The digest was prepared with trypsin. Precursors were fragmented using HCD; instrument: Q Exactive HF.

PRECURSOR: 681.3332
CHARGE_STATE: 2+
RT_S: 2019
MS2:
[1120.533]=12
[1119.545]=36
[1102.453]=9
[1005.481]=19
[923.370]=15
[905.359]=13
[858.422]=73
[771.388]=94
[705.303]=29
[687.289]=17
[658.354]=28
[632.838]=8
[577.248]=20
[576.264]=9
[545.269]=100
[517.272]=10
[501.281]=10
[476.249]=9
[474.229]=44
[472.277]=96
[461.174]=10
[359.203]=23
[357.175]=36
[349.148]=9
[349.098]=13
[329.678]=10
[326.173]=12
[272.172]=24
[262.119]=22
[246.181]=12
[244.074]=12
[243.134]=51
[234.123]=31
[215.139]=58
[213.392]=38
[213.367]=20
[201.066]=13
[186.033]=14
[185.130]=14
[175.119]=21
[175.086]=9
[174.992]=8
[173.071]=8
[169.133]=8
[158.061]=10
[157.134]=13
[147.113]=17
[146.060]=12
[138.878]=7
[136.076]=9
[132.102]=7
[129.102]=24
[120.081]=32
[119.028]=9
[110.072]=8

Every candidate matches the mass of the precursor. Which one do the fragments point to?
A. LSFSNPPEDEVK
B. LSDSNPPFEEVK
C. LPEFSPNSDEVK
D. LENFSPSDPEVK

LENFSPSDPEVK, option D. Series b and y, matched ions: 2 for A, 2 for B, 3 for C and 9 for D.

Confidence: 99%
Fragment annotation: y1+ at 147.113, y2+ at 246.181, y4+ at 472.277, y7+ at 771.388, y8+ at 858.422, y9+ at 1005.481, y10+ at 1119.545, b2+ at 243.134, b3+ at 357.175, y1-H2O+ at 129.102, a2+ at 215.139, NF-CO internal at 234.123, NF internal at 262.119, PEV internal at 326.173, NFS internal at 349.148, imm F at 120.081